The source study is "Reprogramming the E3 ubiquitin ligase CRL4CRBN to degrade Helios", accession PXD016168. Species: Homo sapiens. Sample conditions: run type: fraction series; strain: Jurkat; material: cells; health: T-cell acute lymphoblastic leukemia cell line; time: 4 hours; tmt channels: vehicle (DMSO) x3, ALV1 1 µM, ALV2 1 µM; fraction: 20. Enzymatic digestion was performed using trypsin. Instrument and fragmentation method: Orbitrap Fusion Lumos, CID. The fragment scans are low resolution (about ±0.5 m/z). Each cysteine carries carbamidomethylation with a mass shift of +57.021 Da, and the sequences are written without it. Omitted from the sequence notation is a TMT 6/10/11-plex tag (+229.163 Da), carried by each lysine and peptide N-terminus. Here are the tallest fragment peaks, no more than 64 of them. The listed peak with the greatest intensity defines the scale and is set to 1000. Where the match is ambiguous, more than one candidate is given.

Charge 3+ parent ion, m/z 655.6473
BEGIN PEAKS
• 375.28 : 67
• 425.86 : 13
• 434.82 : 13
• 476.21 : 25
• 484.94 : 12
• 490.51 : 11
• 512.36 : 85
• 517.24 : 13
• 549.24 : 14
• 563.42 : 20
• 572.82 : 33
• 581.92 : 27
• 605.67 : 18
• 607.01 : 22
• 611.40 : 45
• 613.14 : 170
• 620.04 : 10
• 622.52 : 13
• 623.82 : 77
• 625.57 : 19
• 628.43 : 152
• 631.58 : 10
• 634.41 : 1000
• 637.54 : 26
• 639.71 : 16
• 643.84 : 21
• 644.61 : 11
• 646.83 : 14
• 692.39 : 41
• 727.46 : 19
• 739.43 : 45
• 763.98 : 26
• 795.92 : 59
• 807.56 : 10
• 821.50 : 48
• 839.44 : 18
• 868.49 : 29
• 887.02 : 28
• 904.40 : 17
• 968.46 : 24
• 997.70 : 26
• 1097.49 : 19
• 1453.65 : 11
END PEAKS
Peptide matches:
1. M(ox)VSEEM(ox)EEQVHSIR (0.99)
Chemical formula: C77[13C]4H134N21[15N]O30S2; Calculated monoisotopic mass: 1963.9182 Da; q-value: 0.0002; Protein: Kinesin-like protein KIF2C (KIF2C, Q99661); Residues: 164-177; Species: Homo sapiens; Observed mass: 1963.920 Da
Ions assigned:
375.28  y3
476.21  b2
512.36  y4
572.82  y9^2
611.40  y5
628.43  y10-18^2
637.54  y10^2
692.39  b4
739.43  y6
795.92  b11^2
821.50  b5
868.49  y7
887.02  b13-18^2
968.46  b6
997.70  y8
1097.49  b7
1453.65  b10